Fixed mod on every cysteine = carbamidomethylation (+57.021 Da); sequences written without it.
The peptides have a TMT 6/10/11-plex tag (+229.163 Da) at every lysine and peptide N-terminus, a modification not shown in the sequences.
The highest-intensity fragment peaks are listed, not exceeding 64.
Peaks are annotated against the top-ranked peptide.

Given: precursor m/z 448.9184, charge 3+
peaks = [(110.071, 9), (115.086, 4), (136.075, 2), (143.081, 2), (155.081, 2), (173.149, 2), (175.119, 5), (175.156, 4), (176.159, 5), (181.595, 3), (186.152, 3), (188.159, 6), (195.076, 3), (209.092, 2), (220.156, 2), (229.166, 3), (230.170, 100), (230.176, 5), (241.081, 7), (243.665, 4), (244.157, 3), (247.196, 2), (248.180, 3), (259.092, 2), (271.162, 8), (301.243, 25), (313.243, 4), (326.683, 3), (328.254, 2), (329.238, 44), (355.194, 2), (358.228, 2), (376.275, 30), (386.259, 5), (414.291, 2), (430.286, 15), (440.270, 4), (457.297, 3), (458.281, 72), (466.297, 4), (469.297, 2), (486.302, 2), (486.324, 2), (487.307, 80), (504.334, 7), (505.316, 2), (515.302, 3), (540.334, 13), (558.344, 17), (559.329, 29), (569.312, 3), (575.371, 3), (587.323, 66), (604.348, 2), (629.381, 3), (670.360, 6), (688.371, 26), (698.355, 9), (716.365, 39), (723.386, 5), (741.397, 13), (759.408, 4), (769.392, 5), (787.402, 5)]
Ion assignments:
* 230.170 = intact tag
* 487.307 = y2
* 458.281 = b2
* 587.323 = b3
* 329.238 = b1
* 716.365 = b4
* 376.275 = y1
* 559.329 = a3
* 688.371 = a4
* 301.243 = a1
* 558.344 = y3
* 430.286 = a2
* 741.397 = y5-NH3
* 540.334 = y3-H2O
* 698.355 = b4-H2O
* 271.162 = y3-NH3^2
* 241.081 = int. EE-H2O
* 787.402 = b5
* 769.392 = b5-H2O
* 440.270 = b2-H2O
* 115.086 = int. AA-CO
* 759.408 = a5
* 244.157 = y2^2
* 569.312 = b3-H2O
* 629.381 = y4
* 143.081 = int. AA
* 259.092 = int. EE
* 469.297 = y2-H2O
First choice: VEEEAAQ[Ammonia-loss]K
Confidence in the match: 65%

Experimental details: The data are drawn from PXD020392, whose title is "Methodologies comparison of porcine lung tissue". Organism(s): Sus scrofa domesticus. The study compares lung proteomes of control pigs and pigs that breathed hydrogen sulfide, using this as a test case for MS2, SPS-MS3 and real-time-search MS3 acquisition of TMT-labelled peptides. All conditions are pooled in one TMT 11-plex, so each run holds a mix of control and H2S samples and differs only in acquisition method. Recorded for this sample: material: lung tissue; tmt mix: control and hydrogen sulfide inhalation lung samples; fraction: fraction 4. Digested with trypsin. The spectra come from Orbitrap Fusion Lumos, and fragmentation was by HCD.